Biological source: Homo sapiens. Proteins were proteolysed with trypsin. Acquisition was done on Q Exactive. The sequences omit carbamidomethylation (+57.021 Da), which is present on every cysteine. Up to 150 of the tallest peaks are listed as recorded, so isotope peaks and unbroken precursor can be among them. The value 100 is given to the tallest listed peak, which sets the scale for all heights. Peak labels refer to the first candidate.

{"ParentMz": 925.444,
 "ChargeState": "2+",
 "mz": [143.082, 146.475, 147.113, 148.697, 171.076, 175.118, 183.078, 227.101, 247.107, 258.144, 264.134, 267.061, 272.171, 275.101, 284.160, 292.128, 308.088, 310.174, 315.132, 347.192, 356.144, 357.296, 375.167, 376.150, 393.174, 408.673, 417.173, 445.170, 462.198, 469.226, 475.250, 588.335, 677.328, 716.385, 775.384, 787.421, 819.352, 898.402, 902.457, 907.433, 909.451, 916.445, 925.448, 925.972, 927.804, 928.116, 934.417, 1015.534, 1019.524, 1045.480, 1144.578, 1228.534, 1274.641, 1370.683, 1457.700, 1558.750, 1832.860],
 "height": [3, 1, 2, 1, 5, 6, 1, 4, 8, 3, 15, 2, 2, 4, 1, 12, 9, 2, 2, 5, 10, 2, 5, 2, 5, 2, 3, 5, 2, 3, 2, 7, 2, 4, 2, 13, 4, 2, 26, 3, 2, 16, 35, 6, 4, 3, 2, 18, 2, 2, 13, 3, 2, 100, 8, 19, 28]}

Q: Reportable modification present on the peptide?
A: Nope.

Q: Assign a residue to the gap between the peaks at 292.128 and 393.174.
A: The residue mass of threonine (T) is 101.048, which matches the gap of 101.046.

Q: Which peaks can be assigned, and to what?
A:
- y1, 147.113
- int. PE, 227.101
- y2-H2O, 258.144
- a2, 264.134
- b2-NH3, 275.101
- b2, 292.128
- y3, 347.192
- int. PEE, 356.144
- b3-H2O, 375.167
- b3-NH3, 376.150
- b3, 393.174
- b4-H2O, 462.198
- int. PEEI, 469.226
- y4, 475.250
- y5, 588.335
- y12-NH3²⁺, 677.328
- y6, 716.385
- y7, 787.421
- y8, 902.457
- prec-H2O²⁺, 916.445
- y9, 1015.534
- y10, 1144.578
- y12, 1370.683
- y13, 1457.700
- y14, 1558.750

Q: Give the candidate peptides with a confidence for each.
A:
  QYTSPEEIDAQLQAEK (prob. 98%)